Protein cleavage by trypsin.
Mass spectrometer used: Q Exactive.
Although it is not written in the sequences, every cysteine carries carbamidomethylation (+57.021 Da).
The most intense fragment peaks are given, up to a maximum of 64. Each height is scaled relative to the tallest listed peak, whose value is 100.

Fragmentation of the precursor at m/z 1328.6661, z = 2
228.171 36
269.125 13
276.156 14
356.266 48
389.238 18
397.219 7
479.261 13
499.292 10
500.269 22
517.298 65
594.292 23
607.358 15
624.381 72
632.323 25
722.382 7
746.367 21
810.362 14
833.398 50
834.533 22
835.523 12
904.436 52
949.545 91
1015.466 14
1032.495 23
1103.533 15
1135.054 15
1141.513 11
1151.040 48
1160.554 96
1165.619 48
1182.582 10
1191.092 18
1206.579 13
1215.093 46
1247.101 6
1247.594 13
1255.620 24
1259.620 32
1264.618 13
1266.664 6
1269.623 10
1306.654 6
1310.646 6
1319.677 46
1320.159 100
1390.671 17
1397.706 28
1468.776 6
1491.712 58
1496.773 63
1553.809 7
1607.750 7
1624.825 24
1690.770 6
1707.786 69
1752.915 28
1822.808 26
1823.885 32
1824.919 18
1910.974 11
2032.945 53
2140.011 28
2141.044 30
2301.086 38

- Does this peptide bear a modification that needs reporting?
  No.

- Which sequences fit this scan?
  KVKPGNPLDTDTMVGAQASNDQLEK
Estimated confidence: 99%
Other contenders: none found

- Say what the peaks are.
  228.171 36 b2
269.125 13 PGN internal
276.156 14 y2
356.266 48 b3
389.238 18 y3
397.219 7 KPGN internal
479.261 13 PGNPL internal
499.292 10 y4-H2O
500.269 22 y4-NH3
517.298 65 y4
594.292 23 PGNPLD internal
607.358 15 b6-NH3
624.381 72 b6
632.323 25 y5
722.382 7 ?
746.367 21 y6
810.362 14 ?
833.398 50 y7
834.533 22 ?
835.523 12 ?
904.436 52 y8
949.545 91 b9
1015.466 14 y9-NH3
1032.495 23 y9
1103.533 15 y10
1135.054 15 ?
1141.513 11 ?
1151.040 48 y22^2
1160.554 96 y11
1165.619 48 b11
1182.582 10 b23-NH3^2
1191.092 18 b23^2
1206.579 13 y23-NH3^2
1215.093 46 y23^2
1247.101 6 b24-NH3^2
1247.594 13 b24-NH3^2 13C
1255.620 24 b24^2
1259.620 32 y12
1264.618 13 y24^2
1266.664 6 b12
1269.623 10 ?
1306.654 6 ?
1310.646 6 ?
1319.677 46 prec-H2O^2
1320.159 100 prec-NH3^2
1390.671 17 y13
1397.706 28 b13
1468.776 6 a14
1491.712 58 y14
1496.773 63 b14
1553.809 7 b15
1607.750 7 ?
1624.825 24 b16
1690.770 6 y16-NH3
1707.786 69 y16
1752.915 28 b17
1822.808 26 y17
1823.885 32 ?
1824.919 18 ?
1910.974 11 b19
2032.945 53 y19
2140.011 28 b21
2141.044 30 ?
2301.086 38 y22

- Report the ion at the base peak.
  The ion observed at m/z 1320.159 is prec-NH3^2. It represents the whole peptide after loss of ammonia.

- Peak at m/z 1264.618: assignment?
  The peak at m/z 1264.618 belongs to y24^2, i.e. the last 24 residues (VKPGNPLDTDTMVGAQASNDQLEK), charge 2+.

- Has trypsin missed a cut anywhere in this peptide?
  The enzyme failed to cut after K1, giving a count of 1.